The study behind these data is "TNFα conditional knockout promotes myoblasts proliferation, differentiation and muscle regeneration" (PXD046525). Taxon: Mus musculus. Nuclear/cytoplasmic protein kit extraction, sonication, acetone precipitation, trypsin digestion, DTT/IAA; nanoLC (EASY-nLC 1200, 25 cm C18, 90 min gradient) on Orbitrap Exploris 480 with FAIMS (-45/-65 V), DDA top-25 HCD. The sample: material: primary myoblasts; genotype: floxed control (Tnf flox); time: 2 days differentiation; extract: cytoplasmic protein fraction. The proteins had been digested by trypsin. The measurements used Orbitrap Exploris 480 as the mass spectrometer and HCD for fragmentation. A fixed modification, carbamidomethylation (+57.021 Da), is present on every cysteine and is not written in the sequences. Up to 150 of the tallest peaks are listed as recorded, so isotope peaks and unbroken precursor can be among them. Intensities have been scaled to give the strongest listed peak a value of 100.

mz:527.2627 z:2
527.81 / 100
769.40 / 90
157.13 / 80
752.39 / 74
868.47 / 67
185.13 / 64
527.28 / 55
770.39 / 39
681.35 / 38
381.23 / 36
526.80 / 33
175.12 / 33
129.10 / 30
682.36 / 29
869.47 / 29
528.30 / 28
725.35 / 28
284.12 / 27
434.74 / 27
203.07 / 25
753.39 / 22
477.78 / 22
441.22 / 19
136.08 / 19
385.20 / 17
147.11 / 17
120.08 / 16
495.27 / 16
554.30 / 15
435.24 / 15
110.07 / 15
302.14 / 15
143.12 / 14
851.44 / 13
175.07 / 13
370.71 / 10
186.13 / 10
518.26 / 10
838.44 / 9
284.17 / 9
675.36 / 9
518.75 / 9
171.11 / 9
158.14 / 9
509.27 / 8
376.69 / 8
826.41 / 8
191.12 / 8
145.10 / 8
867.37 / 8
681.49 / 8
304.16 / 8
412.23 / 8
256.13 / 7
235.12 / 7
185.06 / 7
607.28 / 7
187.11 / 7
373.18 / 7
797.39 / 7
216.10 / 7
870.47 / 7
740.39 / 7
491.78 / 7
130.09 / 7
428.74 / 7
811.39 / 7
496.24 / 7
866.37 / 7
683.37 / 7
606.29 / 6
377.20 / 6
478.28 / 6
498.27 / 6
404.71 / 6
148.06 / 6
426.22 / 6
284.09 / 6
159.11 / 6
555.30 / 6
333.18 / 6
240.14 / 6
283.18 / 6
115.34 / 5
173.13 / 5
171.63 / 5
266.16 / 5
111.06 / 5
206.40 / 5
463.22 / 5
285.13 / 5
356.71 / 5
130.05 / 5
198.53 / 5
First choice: DSVAWNPHK
Confidence: near certain
Precursor mass error: +6.5 ppm | Bond coverage: 7 of 8 | Measured neutral mass: 1052.511 Da
Annotated peaks: 110.07: H immonium, 129.10: y1-H2O, 130.09: y1-NH3, 147.11: y1, 175.07: a2, 185.06: b2-H2O, 203.07: b2, 284.12: b3-H2O, 284.17: y2, 285.13: b3-H2O iso1, 302.14: b3, 373.18: b4, 376.69: y6 2+, 377.20: y6 2+ iso1, 381.23: y3, 426.22: y7 2+, 495.27: y4, 518.26: precursor-H2O 2+, 518.75: precursor-H2O 2+ iso1, 681.35: y5, 752.39: y6, 753.39: y6 iso1, 851.44: y7